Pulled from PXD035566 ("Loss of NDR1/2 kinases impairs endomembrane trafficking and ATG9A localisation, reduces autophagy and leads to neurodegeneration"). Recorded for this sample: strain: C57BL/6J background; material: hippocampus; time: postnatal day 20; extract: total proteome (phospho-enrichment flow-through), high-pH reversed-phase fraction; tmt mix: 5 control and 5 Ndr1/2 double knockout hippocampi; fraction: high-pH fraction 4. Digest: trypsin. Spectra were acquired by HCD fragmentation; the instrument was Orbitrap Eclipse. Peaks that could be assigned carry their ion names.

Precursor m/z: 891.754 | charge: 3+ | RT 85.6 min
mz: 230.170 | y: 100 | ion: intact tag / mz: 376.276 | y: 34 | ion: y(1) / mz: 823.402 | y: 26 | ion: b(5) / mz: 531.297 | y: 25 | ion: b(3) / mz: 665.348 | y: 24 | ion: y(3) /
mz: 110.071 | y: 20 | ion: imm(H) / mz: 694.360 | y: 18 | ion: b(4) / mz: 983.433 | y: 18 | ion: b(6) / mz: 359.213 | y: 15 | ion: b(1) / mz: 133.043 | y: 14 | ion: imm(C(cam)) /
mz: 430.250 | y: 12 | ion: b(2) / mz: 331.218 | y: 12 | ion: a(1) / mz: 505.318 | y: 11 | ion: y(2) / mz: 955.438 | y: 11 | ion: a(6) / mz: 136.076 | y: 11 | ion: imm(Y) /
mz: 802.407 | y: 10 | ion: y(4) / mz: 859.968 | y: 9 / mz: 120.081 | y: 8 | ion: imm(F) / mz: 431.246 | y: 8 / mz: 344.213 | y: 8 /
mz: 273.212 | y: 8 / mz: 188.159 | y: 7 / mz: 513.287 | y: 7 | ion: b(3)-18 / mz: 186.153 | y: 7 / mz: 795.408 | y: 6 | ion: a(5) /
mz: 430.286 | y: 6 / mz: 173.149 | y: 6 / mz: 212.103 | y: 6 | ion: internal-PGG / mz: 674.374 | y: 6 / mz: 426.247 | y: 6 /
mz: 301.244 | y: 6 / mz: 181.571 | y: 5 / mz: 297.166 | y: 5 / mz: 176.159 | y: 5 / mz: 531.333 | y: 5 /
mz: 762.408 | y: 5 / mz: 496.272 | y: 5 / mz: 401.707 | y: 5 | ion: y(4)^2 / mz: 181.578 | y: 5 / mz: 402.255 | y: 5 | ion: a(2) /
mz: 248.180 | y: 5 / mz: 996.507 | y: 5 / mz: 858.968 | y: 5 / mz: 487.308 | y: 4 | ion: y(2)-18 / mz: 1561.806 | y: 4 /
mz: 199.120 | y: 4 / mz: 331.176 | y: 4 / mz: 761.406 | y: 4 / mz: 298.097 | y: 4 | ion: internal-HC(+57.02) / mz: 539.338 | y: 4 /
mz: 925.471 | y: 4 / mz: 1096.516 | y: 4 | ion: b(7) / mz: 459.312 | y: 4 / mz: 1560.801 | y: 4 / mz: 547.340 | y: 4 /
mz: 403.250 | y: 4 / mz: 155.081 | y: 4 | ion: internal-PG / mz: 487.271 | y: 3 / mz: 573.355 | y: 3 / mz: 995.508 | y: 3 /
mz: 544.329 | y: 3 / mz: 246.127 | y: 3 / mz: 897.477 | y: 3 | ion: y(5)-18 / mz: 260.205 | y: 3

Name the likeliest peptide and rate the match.
(+229.16)-EATYEC(+57.02)LC(+57.02)PGGFSGLHC(+57.02)EK(+229.16)
ID confidence: 99%